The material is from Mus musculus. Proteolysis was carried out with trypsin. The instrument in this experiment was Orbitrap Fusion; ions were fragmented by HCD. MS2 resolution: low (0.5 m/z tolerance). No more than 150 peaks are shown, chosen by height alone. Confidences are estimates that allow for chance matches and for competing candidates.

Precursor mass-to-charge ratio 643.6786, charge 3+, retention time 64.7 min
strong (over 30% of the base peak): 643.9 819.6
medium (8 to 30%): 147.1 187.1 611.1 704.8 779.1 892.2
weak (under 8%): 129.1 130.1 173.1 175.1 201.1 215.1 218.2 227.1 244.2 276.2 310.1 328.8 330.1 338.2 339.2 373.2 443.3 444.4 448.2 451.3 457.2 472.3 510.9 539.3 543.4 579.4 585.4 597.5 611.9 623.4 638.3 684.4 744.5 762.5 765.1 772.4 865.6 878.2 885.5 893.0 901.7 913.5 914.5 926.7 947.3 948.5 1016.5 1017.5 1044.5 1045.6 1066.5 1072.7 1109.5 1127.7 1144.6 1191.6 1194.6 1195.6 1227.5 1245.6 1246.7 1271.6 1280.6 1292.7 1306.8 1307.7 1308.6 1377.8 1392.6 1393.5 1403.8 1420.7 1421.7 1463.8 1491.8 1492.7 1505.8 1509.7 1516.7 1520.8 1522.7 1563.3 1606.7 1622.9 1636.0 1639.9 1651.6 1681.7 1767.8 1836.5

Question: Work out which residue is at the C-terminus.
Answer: Residue: lysine (K).

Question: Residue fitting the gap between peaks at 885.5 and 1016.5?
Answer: Spacing 131.0 -> methionine (M), residue mass 131.0.

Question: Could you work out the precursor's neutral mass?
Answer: The neutral mass is 1928.014 Da, from (m/z − 1.00728) × 3.

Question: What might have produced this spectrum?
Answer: SIRDLVTQMINREPEK 99%

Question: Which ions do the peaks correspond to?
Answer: y1-H2O 129.1 | y1 147.1 | a2 173.1 | y3 2+ 187.1 | b2 201.1 | y2 276.2 | y3 373.2 | b8 2+ 457.2 | b4 472.3 | b10 2+ 579.4 | b5 585.4 | y10 2+ 623.4 | b6 684.4 | y6 772.4 | b13 2+ 779.1 | y7 885.5 | b15 2+ 892.2 | b8 913.5 | b8 M+1 914.5 | y8 1016.5 | y8 M+1 1017.5 | b9 1044.5 | b9 M+1 1045.6 | y9 1144.6 | y10 1245.6 | y10 M+1 1246.7